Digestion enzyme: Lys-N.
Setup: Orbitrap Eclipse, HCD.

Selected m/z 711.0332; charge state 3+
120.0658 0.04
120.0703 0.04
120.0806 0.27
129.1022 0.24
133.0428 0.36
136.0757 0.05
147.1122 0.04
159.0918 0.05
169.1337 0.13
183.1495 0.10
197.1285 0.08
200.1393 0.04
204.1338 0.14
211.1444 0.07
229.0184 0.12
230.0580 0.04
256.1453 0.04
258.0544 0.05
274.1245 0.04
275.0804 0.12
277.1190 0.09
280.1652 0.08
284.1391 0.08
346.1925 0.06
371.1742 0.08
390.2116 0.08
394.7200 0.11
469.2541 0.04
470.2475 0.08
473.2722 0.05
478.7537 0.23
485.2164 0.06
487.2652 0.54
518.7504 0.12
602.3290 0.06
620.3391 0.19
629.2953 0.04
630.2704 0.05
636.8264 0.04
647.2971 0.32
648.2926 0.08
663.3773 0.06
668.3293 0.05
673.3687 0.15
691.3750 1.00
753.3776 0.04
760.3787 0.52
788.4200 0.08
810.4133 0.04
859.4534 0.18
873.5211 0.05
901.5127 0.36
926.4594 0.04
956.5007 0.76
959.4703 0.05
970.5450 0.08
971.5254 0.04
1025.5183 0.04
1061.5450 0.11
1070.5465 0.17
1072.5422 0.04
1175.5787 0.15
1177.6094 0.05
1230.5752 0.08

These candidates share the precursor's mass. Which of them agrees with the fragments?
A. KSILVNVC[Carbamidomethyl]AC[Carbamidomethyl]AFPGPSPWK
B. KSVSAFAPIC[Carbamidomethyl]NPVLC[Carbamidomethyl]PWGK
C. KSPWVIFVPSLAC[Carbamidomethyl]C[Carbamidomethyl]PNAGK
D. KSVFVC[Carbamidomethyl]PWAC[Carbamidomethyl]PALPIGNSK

Pick B, KSVSAFAPIC[Carbamidomethyl]NPVLC[Carbamidomethyl]PWGK. Ion types: b and y; matched: 1 for A, 21 for B, 3 for C and 1 for D.

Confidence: very high, 99%
Explained peaks: 120.0806 = imm. F; 129.1022 = y1-H2O; 133.0428 = imm. C(cam); 147.1122 = y1; 159.0918 = imm. W; 169.1337 = int PV-CO; 183.1495 = int PI-CO; 197.1285 = int PV; 204.1338 = y2; 211.1444 = int PI; 256.1453 = int PW-CO; 275.0804 = int C[Carbamidomethyl]N; 284.1391 = int PW; 346.1925 = b7^2; 371.1742 = int PIC[Carbamidomethyl]; 390.2116 = y3; 394.7200 = b8^2; 469.2541 = y4-H2O; 473.2722 = b5; 478.7537 = y8^2; 485.2164 = int PIC[Carbamidomethyl]N; 487.2652 = y4; 602.3290 = b6-H2O; 620.3391 = b6; 630.2704 = y5-NH3; 636.8264 = b12^2; 647.2971 = y5; 663.3773 = a7; 668.3293 = y18^3; 673.3687 = b7-H2O; 691.3750 = b7; 753.3776 = int PVLC[Carbamidomethyl]PW; 760.3787 = y6; 788.4200 = b8; 859.4534 = y7; 873.5211 = a9; 901.5127 = b9; 956.5007 = y8; 1061.5450 = b10; 1070.5465 = y9; 1175.5787 = b11; 1230.5752 = y10